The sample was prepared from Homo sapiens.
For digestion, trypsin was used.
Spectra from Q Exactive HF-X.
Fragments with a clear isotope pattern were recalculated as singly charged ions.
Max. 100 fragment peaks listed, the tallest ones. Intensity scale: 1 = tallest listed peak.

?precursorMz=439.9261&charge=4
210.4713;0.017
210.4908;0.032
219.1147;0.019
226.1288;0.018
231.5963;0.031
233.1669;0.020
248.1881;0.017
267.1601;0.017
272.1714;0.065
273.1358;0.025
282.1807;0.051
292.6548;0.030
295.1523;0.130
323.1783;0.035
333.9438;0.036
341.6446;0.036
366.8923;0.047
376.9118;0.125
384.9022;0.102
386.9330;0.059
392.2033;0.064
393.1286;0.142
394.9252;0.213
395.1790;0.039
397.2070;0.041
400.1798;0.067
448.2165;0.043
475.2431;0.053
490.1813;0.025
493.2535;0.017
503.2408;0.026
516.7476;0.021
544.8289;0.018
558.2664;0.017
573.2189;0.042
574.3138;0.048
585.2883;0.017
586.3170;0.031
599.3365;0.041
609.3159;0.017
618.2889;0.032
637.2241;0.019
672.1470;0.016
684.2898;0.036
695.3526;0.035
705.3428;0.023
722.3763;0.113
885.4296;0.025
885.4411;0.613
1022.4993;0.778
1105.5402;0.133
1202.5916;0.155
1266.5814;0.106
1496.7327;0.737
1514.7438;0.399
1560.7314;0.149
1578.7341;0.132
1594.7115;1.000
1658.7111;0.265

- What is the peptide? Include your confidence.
  S(ph)RS(ph)PM(ox)HYMYRPR
Estimated probability: 0.99

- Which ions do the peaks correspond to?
  272.1714: y2, 722.3763: y5, 885.4411: y6, 1022.4993: y7, 1266.5814: y9, 574.3138: y4-NH3, 705.3428: y5-NH3, 503.2408: y7-NH3²⁺, 1105.5402: y8-CH4SO, 1202.5916: y9-CH4SO, 226.1288: b2-H3PO4, 393.1286: b3-H3PO4, 490.1813: b4-H3PO4

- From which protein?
  Zinc finger protein 638 (ZNF638, Q14966), residues 508 to 519.

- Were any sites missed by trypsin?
  1, C-terminal to R2.